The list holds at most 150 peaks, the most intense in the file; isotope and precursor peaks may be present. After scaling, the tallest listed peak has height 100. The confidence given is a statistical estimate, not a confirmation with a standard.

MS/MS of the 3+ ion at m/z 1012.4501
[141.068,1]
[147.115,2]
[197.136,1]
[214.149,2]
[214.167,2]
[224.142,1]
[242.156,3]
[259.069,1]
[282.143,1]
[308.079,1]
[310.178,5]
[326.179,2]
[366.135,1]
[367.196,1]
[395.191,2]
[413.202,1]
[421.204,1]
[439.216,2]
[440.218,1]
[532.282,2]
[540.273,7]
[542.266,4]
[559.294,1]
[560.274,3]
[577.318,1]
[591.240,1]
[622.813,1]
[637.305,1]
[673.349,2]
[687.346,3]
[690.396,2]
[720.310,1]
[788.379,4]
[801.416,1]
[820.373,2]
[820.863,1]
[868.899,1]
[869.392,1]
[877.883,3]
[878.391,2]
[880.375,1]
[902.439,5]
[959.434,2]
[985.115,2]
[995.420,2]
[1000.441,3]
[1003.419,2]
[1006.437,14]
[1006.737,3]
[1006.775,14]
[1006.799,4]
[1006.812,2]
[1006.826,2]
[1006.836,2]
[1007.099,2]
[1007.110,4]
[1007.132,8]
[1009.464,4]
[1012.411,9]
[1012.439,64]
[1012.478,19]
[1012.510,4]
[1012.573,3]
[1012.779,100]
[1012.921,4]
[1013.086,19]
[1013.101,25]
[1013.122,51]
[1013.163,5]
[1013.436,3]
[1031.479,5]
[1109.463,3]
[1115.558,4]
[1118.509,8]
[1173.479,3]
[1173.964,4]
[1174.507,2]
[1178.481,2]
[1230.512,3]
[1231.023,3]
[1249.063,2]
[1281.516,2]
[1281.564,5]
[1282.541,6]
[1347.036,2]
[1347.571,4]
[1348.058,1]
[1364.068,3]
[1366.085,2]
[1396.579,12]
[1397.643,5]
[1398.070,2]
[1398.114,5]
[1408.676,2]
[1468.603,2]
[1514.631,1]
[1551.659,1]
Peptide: QLTSFIEKGQEM[Oxidation]C[Carbamidomethyl]ADYSENTFTEYK
Probability correct: 99%
Lower-ranked matches: n/a
Modified residues: oxidation on M12 and carbamidomethylation on C13 | Formula: C131H195N31O48S2 | Precursor mass error: +2.4 ppm | Matched intensity: 24% | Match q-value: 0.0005 | Protein match: Vitamin D-binding protein (Gc, P21614) | Observed mass: 3034.328 Da | Order not shown by the fragments: Q1-L2, T3-I6, E7-M12, C13-A14
Annotated peaks: p-H2O(3+) at 1006.437, p-H2O(3+) isotope at 1006.775, y11 at 1396.579, y9 at 1118.509, y4 at 540.273, y10 at 1281.564, y2 at 310.178, y8 at 1031.479, y7 at 902.439, y6 at 788.379, p-NH3(3+) at 1006.799, b10-NH3 at 1115.558, y5 at 687.346, b2 at 242.156, b15(2+) at 877.883, y19(2+) at 1173.479, b5-NH3 at 560.274, b12 at 1408.676, b14(2+) at 820.373, y3 at 439.216, b15(2+) isotope at 878.391, b16(2+) at 959.434, b6-NH3 at 673.349, b6 at 690.396, b3-NH3 at 326.179, y1 at 147.115, y3-H2O at 421.204, b15-NH3(2+) at 869.392, b4-NH3 at 413.202, b5-H2O at 559.294, b13-NH3 at 1551.659, b2-H2O at 224.142, y3 isotope at 440.218, b7-H2O at 801.416, b15-H2O(2+) at 868.899, b11-NH3(2+) at 622.813

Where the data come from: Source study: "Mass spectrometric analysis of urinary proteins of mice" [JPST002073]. The sample was sourced from Mus musculus. Experimental condition: material: urine. Peptides were generated by digestion with trypsin. Spectra from TripleTOF 5600.